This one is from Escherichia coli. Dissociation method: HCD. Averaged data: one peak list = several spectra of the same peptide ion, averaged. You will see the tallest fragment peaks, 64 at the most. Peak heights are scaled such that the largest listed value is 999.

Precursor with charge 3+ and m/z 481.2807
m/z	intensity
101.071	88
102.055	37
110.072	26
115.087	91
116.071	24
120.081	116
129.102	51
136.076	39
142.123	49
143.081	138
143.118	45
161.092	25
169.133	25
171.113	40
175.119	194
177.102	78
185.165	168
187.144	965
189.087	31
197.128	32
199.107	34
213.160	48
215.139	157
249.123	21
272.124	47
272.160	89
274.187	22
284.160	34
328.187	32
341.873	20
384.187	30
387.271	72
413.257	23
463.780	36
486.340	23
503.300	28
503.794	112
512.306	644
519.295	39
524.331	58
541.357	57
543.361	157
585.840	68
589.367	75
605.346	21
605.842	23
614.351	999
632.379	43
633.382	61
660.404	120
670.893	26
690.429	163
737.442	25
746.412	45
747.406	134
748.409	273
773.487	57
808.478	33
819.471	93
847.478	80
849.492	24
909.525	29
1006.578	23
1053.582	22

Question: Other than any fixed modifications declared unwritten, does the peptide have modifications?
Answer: No, none.

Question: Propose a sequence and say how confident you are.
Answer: TIGFPTANVPLRR 0.99

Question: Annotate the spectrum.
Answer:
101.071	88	?
102.055	37	?
110.072	26	?
115.087	91	?
116.071	24	?
120.081	116	immonium F
129.102	51	?
136.076	39	?
142.123	49	?
143.081	138	?
143.118	45	IG-CO internal
161.092	25	?
169.133	25	?
171.113	40	IG internal
175.119	194	y1+
177.102	78	?
185.165	168	?
187.144	965	a2+
189.087	31	?
197.128	32	b2-H2O+
199.107	34	PT internal
213.160	48	?
215.139	157	b2+
249.123	21	?
272.124	47	?
272.160	89	b3+
274.187	22	?
284.160	34	?
328.187	32	?
341.873	20	?
384.187	30	PTAN internal
387.271	72	?
413.257	23	y7++
463.780	36	y8++
486.340	23	?
503.300	28	y9-H2O++
503.794	112	y9-NH3++
512.306	644	y9++
519.295	39	?
524.331	58	y4-NH3+
541.357	57	y4+
543.361	157	?
585.840	68	y10++
589.367	75	?
605.346	21	y11-H2O++
605.842	23	y11-NH3++
614.351	999	y11++
632.379	43	?
633.382	61	?
660.404	120	?
670.893	26	y12++
690.429	163	?
737.442	25	y6-NH3+
746.412	45	?
747.406	134	?
748.409	273	?
773.487	57	?
808.478	33	y7-NH3+
819.471	93	?
847.478	80	?
849.492	24	?
909.525	29	y8-NH3+
1006.578	23	y9-NH3+
1053.582	22	?

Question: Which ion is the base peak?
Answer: m/z 614.351 is y11++: the last 11 residues (GFPTANVPLRR), charge 2+.